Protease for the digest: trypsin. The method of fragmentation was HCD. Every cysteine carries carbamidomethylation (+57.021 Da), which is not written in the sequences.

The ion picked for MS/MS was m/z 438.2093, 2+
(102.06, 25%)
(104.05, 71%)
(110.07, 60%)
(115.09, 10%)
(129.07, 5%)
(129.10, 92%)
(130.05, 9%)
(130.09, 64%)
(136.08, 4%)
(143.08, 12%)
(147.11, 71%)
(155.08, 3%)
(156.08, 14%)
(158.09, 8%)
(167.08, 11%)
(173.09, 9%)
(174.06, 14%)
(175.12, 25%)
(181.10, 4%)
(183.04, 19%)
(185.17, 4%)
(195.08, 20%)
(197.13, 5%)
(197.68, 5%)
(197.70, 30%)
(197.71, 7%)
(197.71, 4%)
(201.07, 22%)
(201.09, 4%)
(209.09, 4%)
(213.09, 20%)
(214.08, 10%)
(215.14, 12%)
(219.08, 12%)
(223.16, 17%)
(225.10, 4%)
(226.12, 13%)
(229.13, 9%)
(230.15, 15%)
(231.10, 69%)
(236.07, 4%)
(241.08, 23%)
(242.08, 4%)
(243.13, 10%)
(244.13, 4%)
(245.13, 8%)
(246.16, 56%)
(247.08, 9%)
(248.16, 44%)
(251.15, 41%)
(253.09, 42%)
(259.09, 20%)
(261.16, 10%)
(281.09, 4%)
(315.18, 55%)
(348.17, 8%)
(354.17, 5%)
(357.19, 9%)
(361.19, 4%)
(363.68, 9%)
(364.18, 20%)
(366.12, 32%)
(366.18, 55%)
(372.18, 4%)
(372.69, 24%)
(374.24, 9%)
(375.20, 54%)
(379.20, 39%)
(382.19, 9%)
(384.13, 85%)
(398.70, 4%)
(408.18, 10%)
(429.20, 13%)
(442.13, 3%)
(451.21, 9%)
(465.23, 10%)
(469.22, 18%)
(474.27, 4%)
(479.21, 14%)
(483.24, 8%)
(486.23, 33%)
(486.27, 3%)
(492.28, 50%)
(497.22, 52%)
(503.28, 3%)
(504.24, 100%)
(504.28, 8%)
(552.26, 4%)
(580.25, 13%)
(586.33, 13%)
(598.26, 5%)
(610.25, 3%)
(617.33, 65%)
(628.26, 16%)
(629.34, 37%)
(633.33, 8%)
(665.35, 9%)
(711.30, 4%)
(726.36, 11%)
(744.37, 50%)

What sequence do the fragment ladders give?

Converting the precursor at m/z 438.2093 (2+) to neutral mass gives 874.404 Da.

y ladder from the C-terminus, baseline water + proton = 19.018:
y1 147.11: +128.09 = K
y2 248.16: +101.05 = T
y3 379.20: +131.04 = M
y4 492.28: +113.08 = L/I
y5 629.34: +137.06 = H
y6 744.37: +115.03 = D
Going from the last y ion to the whole peptide (MH+): 131.04 = M

For the b series, read from the N-terminus and start from a proton (1.007):
b2 247.08: +246.07 = perhaps D + M (order unknown)
b3 384.13: +137.05 = H
b4 497.22: +113.09 = L/I
b5 628.26: +131.04 = M
Final b -> MH+ less water: 229.14 = perhaps K + T (order unknown)

Calculated mass 874.404 Da; matched peptide MDHLMTK. The steps do not tell L from I, so the letters chosen there are not shown by the ladders.

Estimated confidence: 0.99
Marked peaks:
129.10,y1-H2O
384.13,b3
104.05,imm M
147.11,y1
130.09,y1-NH3
110.07,imm H
366.18,internal DHL
315.18,y5 2+
497.22,b4
744.37,y6
492.28,y4
248.16,y2
253.09,internal DH
251.15,internal HL
379.20,y3
629.34,y5
366.12,b3-H2O
372.69,y6 2+
364.18,y6-NH3 2+
469.22,a4
223.16,internal HL-CO
628.26,b5
230.15,y2-H2O
479.21,b4-H2O
429.20,parent-H2O 2+
219.08,a2
726.36,y6-H2O
247.08,b2
382.19,internal HLM
363.68,y6-H2O 2+
245.13,internal LM
483.24,internal HLMT
474.27,y4-H2O
361.19,y3-H2O
225.10,internal DH-CO
711.30,b6-H2O
610.25,b5-H2O